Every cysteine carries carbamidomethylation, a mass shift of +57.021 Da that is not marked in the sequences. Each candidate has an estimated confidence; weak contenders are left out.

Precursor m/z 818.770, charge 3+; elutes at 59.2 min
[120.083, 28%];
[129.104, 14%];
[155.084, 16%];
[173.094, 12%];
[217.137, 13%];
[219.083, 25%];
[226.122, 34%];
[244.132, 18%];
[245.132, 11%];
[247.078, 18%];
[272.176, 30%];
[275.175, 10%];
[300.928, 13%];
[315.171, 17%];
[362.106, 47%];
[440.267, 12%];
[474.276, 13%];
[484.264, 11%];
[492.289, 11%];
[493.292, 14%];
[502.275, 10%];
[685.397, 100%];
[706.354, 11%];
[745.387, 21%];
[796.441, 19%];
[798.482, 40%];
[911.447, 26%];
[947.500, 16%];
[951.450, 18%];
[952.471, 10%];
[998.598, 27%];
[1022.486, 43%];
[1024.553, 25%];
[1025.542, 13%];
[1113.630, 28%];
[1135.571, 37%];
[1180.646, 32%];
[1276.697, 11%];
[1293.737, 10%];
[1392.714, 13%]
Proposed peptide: ATAAFVGDDELAIGVLN[Deamidated]GAIDHGVK, 0.85
Modifications: deamidation on N17; Formula: C108H172N28O37; Calculated monoisotopic mass: 2453.2438 Da; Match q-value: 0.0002; From protein: Catabolite control protein A (ccpA, A0AAW9K3S8)
Explained peaks: 120.083 (imm. F), 129.104 (y1-18), 155.084 (b2-18), 173.094 (b2), 226.122 (b3-18), 244.132 (b3), 315.171 (b4), 440.267 (y4), 796.441 (y8), 947.500 (y19^2), 1024.553 (y10), 1180.646 (y12), 1276.697 (y13-17), 1293.737 (y13)

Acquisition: Proteins were digested with trypsin. Mass spectrometer: Q Exactive HF-X. Fragmentation method: HCD.